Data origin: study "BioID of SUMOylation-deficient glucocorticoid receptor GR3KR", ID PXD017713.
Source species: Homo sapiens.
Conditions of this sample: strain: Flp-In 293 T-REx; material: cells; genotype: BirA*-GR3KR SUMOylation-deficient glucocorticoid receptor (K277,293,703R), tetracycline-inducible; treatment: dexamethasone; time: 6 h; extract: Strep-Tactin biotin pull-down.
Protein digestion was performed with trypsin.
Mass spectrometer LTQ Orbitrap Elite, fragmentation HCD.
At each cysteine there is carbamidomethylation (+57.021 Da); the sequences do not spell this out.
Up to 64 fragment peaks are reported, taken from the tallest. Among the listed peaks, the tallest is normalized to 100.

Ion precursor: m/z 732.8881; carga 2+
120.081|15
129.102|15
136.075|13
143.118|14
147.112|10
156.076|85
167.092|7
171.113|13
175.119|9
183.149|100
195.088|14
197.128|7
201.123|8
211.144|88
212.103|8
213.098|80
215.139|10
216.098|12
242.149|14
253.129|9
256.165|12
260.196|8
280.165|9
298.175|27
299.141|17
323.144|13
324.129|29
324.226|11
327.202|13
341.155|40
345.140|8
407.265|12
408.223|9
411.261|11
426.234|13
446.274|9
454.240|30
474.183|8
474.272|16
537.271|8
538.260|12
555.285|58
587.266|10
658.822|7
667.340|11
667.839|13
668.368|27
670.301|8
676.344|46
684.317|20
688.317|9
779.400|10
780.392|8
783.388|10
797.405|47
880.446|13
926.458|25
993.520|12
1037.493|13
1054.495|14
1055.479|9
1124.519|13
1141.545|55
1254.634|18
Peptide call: IPLSQEEITLQGH
Confidence in the match: 0.99
Alternatives: none in contention
Modifications: none
Formula: C64H105N17O22
Theoretical neutral mass: 1463.7620 Da
Organism: Homo sapiens
Peptide ends: one end was not made by the enzyme
Residues whose order the peaks leave open: none
Fragment matches: 183.149 -> a_2, 211.144 -> b_2, 156.076 -> y_1, 213.098 -> y_2, 555.285 -> y_5, 1141.545 -> y_10, 797.405 -> b_7, 676.344 -> y_12^2, 341.155 -> y_3, 454.240 -> y_4, 324.129 -> y_3-NH3, 668.368 -> b_6, 298.175 -> internal PLS, 926.458 -> y_8, 684.317 -> internal PLSQEE, 1254.634 -> y_11, 242.149 -> internal LQ, 195.088 -> y_2-H2O, 667.839 -> y_12-NH3^2, 1124.519 -> y_10-NH3, 426.234 -> internal PLSQ, 1037.493 -> y_9-NH3, 323.144 -> y_3-H2O, 216.098 -> internal SQ, 993.520 -> b_9-H2O, 538.260 -> y_5-NH3, 324.226 -> b_3, 411.261 -> b_4, 667.340 -> y_12-H2O^2, 215.139 -> internal IT, 779.400 -> b_7-H2O, 280.165 -> internal PLS-H2O, 345.140 -> internal SQE, 474.183 -> internal SQEE, 537.271 -> y_5-H2O, 201.123 -> internal LS, 197.128 -> internal IT-H2O